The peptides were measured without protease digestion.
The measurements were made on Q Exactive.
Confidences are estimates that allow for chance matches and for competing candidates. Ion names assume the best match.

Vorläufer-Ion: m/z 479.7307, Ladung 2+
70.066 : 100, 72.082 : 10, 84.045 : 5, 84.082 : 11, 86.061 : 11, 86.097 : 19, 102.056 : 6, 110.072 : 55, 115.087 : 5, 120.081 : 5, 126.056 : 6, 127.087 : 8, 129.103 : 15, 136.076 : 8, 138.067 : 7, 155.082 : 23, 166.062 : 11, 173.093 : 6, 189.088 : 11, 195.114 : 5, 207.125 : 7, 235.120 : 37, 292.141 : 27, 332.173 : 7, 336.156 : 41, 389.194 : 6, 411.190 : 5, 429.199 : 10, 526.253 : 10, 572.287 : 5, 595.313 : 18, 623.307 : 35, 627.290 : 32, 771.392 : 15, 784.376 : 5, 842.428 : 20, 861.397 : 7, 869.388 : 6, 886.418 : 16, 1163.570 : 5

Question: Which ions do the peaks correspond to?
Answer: 70.07 is immonium P; 110.07 is immonium H; 127.09 is internal PG-CO; 136.08 is immonium Y; 155.08 is internal PG; 195.11 is b2; 207.13 is internal PH-CO; 235.12 is internal PH; 292.14 is internal HPG; 332.17 is b3; 336.16 is y3; 389.19 is b8 2+; 429.20 is internal HPGH; 526.25 is internal PHPGH; 595.31 is a6; 623.31 is b6; 627.29 is y6; 861.40 is y8

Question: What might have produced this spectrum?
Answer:
  PPHPGHPGY (confidence 95%)

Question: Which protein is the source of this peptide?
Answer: Amelogenin, X isoform (AMELX, Q99217), residues 20 to 28; number of other genes with the same peptide: 1.

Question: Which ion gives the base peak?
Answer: The m/z 70.066 peak is immonium P, meaning the immonium ion of proline.